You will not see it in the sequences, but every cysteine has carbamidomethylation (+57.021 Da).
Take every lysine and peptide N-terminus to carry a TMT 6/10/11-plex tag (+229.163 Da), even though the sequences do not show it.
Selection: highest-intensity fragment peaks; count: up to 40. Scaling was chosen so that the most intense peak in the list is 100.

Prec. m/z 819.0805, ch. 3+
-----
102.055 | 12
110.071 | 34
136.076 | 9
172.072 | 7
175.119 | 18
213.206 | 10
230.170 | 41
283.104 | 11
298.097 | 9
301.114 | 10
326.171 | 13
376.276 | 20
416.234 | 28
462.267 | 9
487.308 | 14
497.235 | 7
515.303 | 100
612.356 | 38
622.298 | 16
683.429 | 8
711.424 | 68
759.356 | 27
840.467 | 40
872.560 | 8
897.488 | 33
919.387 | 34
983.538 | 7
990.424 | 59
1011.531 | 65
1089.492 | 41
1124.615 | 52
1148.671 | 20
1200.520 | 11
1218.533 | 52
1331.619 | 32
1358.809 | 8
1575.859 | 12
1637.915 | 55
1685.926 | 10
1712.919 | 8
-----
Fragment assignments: b3 at 515.30, b5 at 711.42, b8 at 1011.53, y8 at 990.42, b9 at 1124.62, y10 at 1218.53, intact tag at 230.17, y9 at 1089.49, b6 at 840.47, b4 at 612.36, imm(H) at 110.07, y7 at 919.39, b7 at 897.49, y11 at 1331.62, b2 at 416.23, y6 at 759.36, y1 at 175.12, y5 at 622.30, a3 at 487.31, int(EVP) at 326.17, imm(E) at 102.06, int(EGN-H2O) at 283.10, y10-H2O at 1200.52, int(EGN) at 301.11, y4 at 462.27, int(CH) at 298.10, a5 at 683.43, a8 at 983.54, int(PVEGN) at 497.24, int(GN) at 172.07
Match: GEVPVEGNLLEVACHCSSLR (99%)
Modified residues: only the fixed ones
Calculated monoisotopic mass: 2454.2198 Da
Precursor mass error: -0.1 ppm
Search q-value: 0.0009
Protein match: Supervillin (SVIL, O95425)
Taxon: Homo sapiens
Neutral mass: 2454.220 Da

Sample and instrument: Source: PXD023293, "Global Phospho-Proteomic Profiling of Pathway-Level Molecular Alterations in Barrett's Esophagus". organism=Homo sapiens. Sample details: material: esophageal biopsy; multiplexed: Barrett's esophagus, paired adjacent normal and non-Barrett's control biopsies. Proteins were proteolysed with trypsin. Acquired on Q Exactive HF-X. Multiply charged fragments may be listed at their singly charged m/z, since the data were charge-deconvoluted.